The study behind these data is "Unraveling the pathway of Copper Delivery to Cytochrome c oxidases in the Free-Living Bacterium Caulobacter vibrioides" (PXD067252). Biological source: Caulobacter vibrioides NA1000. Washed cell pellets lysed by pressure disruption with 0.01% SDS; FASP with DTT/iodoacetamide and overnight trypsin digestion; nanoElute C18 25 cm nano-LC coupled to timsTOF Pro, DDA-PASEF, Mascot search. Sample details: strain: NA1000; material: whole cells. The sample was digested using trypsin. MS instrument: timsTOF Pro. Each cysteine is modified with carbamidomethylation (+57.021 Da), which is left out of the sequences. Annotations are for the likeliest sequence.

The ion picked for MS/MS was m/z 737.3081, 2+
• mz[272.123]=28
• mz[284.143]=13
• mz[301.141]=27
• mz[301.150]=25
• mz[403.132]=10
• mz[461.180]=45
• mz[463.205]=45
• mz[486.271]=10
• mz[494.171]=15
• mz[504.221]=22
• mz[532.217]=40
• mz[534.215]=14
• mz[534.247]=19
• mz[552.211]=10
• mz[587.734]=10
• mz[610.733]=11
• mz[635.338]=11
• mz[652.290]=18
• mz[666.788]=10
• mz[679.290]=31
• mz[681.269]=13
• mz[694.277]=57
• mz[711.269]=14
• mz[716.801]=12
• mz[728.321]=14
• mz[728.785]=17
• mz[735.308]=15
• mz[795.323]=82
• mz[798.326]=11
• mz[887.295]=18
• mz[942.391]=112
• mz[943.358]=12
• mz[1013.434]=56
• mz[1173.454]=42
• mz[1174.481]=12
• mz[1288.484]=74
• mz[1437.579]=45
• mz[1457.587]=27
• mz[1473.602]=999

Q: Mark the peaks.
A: 301.150 (b3), 461.180 (b4), 463.205 (y3), 494.171 (int. DCAF), 504.221 (a5), 532.217 (b5), 534.247 (y4), 679.290 (b6), 694.277 (y5), 728.785 (precursor-NH3^2), 795.323 (y6), 942.391 (y7), 1013.434 (y8), 1173.454 (y9), 1288.484 (y10), 1473.602 (precursor)

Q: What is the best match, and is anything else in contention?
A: GKDCAFTCAQCR - 99%